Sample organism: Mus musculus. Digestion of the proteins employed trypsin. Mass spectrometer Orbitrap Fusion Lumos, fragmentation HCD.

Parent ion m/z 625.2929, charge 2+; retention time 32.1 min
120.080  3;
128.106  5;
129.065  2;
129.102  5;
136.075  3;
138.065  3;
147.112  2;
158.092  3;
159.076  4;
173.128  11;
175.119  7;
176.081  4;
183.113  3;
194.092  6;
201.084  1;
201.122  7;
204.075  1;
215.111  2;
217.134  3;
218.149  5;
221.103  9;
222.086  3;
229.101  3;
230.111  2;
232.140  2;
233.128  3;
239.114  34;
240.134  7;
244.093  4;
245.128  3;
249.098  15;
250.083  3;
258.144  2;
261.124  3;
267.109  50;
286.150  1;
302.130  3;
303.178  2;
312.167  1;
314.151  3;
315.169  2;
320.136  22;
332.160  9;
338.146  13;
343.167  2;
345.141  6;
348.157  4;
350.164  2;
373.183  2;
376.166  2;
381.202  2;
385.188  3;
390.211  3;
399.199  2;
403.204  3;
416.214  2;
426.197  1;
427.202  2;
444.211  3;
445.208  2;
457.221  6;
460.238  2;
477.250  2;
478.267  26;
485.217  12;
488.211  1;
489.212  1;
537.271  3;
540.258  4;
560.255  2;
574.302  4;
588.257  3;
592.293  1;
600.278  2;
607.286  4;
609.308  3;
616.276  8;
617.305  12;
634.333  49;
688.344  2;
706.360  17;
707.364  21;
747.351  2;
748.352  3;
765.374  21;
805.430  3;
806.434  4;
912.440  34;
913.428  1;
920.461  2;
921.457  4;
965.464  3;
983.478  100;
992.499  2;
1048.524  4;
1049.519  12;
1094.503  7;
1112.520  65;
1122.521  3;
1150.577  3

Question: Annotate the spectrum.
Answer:
y1 +R	175.119
y2 +G	232.140
y3 +A	303.178
y4 +S	390.211
y5 +F	537.271
y6 +P	634.333
y7 +M	765.374
y8 +F	912.440
y9 +A	983.478
y10 +E	1112.520
b2 +HE	267.109
b3 +A	338.146
b4 +F	485.217
y1-NH3	158.092
y2-NH3	215.111
y3-NH3	286.150
y4-NH3	373.183
y6-NH3	617.305
y7-H2O	747.351
y7-NH3	748.352
y9-H2O	965.464
y10-H2O	1094.503
b2-H2O	249.098
b3-H2O	320.136
b6-H2O^2	348.157
a2	239.114
a4	457.221
int(AG)	129.065
int(SA)	159.076
int(PF-CO)	217.134
int(MP)	229.101
int(PF)	245.128
int(PFS-H2O)	314.151
int(PFS)	332.160
int(FMP)	376.166
imm. F	120.080

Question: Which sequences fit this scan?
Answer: HEAFMPFSAGR, confident, 99%
Probable second peptide in the scan: VTGADVPMPYAK, 2+, precursor 624.82. Ions: y1 147.112, b2 201.122, y2 218.149, b3 258.144, b5 444.211, y4 478.267, y5 609.308, y6 706.360, y7 805.430, y8 920.461